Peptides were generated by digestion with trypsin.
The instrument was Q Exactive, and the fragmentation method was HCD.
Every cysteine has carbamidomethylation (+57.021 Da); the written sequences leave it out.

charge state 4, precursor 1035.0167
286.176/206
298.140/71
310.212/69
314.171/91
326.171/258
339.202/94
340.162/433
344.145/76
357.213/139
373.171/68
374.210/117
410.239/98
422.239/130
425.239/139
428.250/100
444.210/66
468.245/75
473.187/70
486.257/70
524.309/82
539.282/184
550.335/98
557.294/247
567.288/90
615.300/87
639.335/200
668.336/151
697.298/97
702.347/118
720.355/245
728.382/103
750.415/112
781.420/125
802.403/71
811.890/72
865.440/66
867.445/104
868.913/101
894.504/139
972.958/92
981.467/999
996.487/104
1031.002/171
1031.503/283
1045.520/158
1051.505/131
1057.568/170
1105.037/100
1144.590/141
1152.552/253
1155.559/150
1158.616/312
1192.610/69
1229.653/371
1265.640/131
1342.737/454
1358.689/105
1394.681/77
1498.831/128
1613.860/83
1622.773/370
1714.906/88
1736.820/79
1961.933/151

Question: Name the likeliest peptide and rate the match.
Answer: TALAAEYPDLVVDVEEITFVPQNPMEITGEDAEKFQK [near certain, 99%]

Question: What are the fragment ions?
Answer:
mz,ion
981.467,y17^2
340.162,internal PQN
1622.773,y14
1031.503,y27^3
326.171,internal PDL
1152.552,y10
557.294,b6
720.355,b7
286.176,b3
639.335,internal PDLVVD
539.282,b6-H2O
1031.002,y18^2
1045.520,b10
1961.933,y17
1144.590,b11
425.239,internal PDLV
357.213,b4
1051.505,y9
1265.640,y11
422.239,y3
702.347,b7-H2O
750.415,y6
1358.689,b13
868.913,y15^2
428.250,b5
550.335,y4
410.239,b5-H2O
697.298,internal PQNPME
339.202,b4-H2O
972.958,y17-NH3^2
314.171,internal VVD
524.309,internal PDLVV
1736.820,y15
1394.681,y12
344.145,internal DVE
811.890,y14^2
473.187,internal DVEE
444.210,internal DAEK
865.440,y7

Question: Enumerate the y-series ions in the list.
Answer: y3, y4, y6, y7, y9, y10, y11, y12, y14, y15, y17, y18 and y27.

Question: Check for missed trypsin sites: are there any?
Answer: 1; cleavage was missed after K34.

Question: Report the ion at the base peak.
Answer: m/z 981.467 represents y17^2, namely the last 17 residues (PQNPMEITGEDAEKFQK), charge 2+.